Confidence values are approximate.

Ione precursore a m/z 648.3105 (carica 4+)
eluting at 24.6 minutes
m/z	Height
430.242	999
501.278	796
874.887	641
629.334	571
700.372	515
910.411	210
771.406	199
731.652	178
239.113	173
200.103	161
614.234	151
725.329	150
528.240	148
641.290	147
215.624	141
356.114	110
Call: THC[+57.0215]SGAGK[+114.0429]AAPEPAAGGGGAAAQAPSAR, probability 90%
PTMs: carbamidomethylation on C3 and a diglycine remnant of ubiquitin on K8 | Calculated mass: 2589.2102 Da | Cleavages seen: 11 of 27 | From protein: Cardiolipin synthase (CMP-forming) (Crls1, Q80ZM8) | Position in protein: 67-94 | Species: Mus musculus | Observed mass: 2589.213 Da | Order taken from the database: T1-H2, C3-A6, G7-A10, P11-E12, P13-A14, A15-G19, P25-R28
Interpreted peaks: y4 (430.242), y5 (501.278), b19 2+ (874.887), y6 (629.334), y7 (700.372), b20 2+ (910.411), y8 (771.406), b2 (239.113), internal-AQ (200.103), b6 (614.234), b14 2+ (725.329), b10 2+ (528.240), b12 2+ (641.290), y4 2+ (215.624)

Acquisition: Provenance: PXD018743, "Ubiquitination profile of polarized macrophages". Taxonomy: Mus musculus. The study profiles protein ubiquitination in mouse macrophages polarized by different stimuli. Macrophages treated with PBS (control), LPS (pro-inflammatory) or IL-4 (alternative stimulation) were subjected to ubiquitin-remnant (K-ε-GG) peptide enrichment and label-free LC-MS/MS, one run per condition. Recorded for this sample: material: macrophages; treatment: vehicle (PBS); extract: K-ε-GG ubiquitin remnant peptide enrichment. The peptides result from digestion with trypsin. The mass spectrometer used was Q Exactive, with HCD as the fragmentation method.